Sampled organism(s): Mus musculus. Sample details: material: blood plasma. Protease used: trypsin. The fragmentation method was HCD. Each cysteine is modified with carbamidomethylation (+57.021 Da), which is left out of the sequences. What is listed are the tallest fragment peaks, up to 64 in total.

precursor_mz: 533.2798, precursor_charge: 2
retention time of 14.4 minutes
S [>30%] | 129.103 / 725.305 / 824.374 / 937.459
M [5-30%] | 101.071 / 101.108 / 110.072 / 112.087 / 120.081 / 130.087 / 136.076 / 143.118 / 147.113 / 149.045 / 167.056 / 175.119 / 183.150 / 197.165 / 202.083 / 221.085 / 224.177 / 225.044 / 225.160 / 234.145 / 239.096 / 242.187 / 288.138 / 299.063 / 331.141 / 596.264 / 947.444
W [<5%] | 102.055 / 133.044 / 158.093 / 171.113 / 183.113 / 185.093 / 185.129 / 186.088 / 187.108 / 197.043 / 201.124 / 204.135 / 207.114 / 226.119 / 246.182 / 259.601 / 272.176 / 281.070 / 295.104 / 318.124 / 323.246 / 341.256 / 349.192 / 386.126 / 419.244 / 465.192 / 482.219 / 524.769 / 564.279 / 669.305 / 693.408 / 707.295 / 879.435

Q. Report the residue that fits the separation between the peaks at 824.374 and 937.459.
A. Gap 113.085: leucine or isoleucine (L/I), residue mass 113.084.

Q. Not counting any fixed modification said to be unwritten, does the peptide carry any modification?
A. The answer is no.

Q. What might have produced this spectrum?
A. KLVENFCR
Posterior probability: 0.99

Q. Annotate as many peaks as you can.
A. 175.119: y1, 482.219: y3, 596.264: y4, 725.305: y5, 824.374: y6, 937.459: y7, 242.187: b2, 341.256: b3, 158.093: y1-NH3, 318.124: y2-NH3, 465.192: y3-NH3, 707.295: y5-H2O, 224.177: b2-H2O, 225.160: b2-NH3, 323.246: b3-H2O, 101.108: a1, 524.769: prec-NH3²⁺, 102.055: Imm-E, 112.087: Imm-R-NH3, 120.081: Imm-F, 133.044: Imm-C(cam)

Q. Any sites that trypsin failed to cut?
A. Yes: after K1 (1 in all).